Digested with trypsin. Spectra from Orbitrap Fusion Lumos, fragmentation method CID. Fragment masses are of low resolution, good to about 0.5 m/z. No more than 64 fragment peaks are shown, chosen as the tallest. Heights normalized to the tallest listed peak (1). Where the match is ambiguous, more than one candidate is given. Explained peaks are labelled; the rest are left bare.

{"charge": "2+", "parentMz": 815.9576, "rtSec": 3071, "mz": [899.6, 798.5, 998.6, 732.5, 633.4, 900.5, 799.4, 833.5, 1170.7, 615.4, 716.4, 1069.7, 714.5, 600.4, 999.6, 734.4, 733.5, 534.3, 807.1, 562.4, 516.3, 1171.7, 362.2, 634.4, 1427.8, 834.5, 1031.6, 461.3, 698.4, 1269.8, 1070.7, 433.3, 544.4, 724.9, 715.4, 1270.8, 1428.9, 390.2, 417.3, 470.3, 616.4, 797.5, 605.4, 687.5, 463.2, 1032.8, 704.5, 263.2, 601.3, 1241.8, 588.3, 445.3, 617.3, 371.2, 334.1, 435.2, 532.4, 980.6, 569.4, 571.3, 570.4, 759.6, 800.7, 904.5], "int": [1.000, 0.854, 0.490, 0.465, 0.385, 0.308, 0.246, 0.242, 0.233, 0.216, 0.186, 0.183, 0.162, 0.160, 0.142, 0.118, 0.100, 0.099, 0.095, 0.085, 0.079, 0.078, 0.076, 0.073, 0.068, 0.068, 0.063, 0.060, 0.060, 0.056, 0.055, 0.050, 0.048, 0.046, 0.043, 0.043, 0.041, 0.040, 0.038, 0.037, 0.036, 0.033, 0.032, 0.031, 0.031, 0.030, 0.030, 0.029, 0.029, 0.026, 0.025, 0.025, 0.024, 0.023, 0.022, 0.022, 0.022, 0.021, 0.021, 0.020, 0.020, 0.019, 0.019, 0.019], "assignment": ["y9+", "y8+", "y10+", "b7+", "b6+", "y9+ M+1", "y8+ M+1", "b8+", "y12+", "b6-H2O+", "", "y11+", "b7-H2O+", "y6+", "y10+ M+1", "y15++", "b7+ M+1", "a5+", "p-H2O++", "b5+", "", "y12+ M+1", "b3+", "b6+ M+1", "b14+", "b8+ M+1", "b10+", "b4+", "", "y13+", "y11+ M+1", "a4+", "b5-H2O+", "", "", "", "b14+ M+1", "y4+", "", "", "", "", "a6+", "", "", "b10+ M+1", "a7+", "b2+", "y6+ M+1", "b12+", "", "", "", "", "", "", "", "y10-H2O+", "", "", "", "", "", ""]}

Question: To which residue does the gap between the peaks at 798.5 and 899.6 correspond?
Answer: The match is threonine (T): gap 101.1, residue mass 101.0.

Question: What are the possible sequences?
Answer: YVVVTAVTPTPLGEGK, near certain

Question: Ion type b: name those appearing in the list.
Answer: b2, b3, b4, b5, b6, b7, b8, b10, b12 and b14.

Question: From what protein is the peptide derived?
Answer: Formate--tetrahydrofolate ligase (fhs, A0A9X5LTF9), residues 58 to 73.

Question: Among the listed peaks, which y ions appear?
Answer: y4, y6, y8, y9, y10, y11, y12, y13 and y15.

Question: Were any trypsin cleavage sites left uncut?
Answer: Zero missed sites.